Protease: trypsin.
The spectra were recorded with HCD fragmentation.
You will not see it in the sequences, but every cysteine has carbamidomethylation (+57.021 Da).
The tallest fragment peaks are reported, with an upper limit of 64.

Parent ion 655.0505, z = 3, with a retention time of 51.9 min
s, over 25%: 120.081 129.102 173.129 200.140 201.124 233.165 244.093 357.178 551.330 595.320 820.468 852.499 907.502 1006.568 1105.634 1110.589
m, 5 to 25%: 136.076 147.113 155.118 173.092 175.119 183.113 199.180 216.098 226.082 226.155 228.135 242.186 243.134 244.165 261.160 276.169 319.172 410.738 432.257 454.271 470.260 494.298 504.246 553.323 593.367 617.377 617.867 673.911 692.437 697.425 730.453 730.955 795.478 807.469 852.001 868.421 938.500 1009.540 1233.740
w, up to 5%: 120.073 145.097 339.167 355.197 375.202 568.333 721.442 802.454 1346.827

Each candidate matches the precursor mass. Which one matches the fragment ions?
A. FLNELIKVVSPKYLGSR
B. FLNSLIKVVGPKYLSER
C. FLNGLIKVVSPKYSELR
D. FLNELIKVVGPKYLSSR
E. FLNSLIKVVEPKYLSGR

Best fit: A
b and y ions matched in the spectrum: 19 for A, 4 for B, 4 for C, 14 for D and 9 for E.

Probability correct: 0.99
Annotated peaks:
175.119: y1
319.172: y3
432.257: y4
595.320: y5
820.468: y7
410.738: y7(2+)
907.502: y8
1006.568: y9
1105.634: y10
553.323: y10(2+)
1233.740: y11
617.377: y11(2+)
1346.827: y12
673.911: y12(2+)
730.453: y13(2+)
852.001: y15(2+)
568.333: y15(3+)
261.160: b2
375.202: b3
504.246: b4
802.454: y7-18
721.442: y13-18(2+)
233.165: a2
200.140: int(LN-28)
216.098: int(NE-28)
226.082: int(NE-18)
226.155: int(PK)
228.135: int(LN)
242.186: int(IK)
243.134: int(EL)
244.093: int(NE)
339.167: int(LNE-18)
357.178: int(LNE)
470.260: int(LNEL)
120.081: imm F
136.076: imm Y
730.955: y13(2+) isotope
852.499: y15(2+) isotope